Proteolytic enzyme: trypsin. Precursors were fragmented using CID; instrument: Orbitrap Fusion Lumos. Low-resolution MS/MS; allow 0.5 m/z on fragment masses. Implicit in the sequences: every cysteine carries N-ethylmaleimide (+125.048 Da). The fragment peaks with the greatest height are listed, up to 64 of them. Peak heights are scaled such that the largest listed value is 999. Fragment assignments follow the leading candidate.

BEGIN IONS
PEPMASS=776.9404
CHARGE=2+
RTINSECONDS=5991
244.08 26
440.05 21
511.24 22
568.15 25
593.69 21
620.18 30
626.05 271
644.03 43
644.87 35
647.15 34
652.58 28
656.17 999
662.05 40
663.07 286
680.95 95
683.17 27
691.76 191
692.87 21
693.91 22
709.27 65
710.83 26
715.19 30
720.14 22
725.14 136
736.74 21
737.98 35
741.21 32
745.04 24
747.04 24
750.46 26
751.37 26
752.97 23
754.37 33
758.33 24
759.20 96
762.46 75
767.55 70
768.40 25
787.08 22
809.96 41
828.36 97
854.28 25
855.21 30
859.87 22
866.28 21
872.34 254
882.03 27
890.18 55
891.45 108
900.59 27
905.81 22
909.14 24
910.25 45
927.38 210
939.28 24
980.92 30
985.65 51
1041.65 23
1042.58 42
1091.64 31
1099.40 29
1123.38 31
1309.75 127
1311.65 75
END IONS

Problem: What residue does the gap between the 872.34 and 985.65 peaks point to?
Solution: The separation is 113.31, consistent with leucine or isoleucine (L/I) at residue mass 113.08.

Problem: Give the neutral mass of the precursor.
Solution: 1551.866 Da, which is the difference m/z − 1.00728 multiplied by 2.

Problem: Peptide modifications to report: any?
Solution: No, none.

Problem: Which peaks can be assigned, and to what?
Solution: y13^2+ 656.17 | b8-H2O 663.07 | y6 626.05 | y8 872.34 | b10 927.38 | y14^2+ 691.76 | y7 725.14 | b14 1309.75 | b9 828.36 | y13 1311.65 | y9 985.65 | y10 1042.58 | y2 244.08 | b7 568.15

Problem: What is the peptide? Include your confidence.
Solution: GLAPDGGLFVPVSVPK (prob. 99%)